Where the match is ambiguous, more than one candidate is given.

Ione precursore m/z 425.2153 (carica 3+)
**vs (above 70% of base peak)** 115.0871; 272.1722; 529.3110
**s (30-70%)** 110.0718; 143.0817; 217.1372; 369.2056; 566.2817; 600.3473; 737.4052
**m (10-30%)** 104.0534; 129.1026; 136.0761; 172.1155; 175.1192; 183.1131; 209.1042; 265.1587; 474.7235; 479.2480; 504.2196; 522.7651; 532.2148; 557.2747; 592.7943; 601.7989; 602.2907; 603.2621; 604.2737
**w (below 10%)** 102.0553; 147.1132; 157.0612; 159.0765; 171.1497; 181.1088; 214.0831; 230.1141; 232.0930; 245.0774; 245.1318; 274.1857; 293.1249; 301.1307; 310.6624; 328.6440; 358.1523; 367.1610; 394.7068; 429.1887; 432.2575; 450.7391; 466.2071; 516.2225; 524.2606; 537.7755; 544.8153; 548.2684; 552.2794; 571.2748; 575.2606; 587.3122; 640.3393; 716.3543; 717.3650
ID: AASSGYHAPASVR
ID confidence: confident
Mods: none
Molecular formula: C54H84N18O18
Monoisotopic mass: 1272.6211 Da
Error: +2.3 ppm
Backbone bonds with an ion: 11 of 12
Source protein: Protein ROP (NEZAVI_LOCUS10218, A0A9P0HFN6)
Residues: 493-505
Precursor neutral mass: 1272.624 Da
Marked peaks: 115.0871 -> a2+, 529.3110 -> y5+, 566.2817 -> y11++, 600.3473 -> y6+, 143.0817 -> b2+, 369.2056 -> y7++, 110.0718 -> imm(H), 737.4052 -> y7+, 522.7651 -> y10++, 136.0761 -> imm(Y), 175.1192 -> y1+, 601.7989 -> y12++, 479.2480 -> y9++, 265.1587 -> y5++, 592.7943 -> y12-H2O++, 557.2747 -> y11-H2O++, 209.1042 -> internal HA, 214.0831 -> internal SSG-H2O, 358.1523 -> internal GYH, 450.7391 -> y8++, 232.0930 -> internal SSG, 328.6440 -> b7-H2O++, 274.1857 -> y2+, 432.2575 -> y4+, 301.1307 -> internal YH, 429.1887 -> internal GYHA, 230.1141 -> b3+, 159.0765 -> internal AS, 181.1088 -> internal HA-CO

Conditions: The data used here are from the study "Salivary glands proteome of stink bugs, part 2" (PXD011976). Organism of origin: Nezara viridula. enzyme=trypsin. For these measurements the instrument was Q Exactive Plus.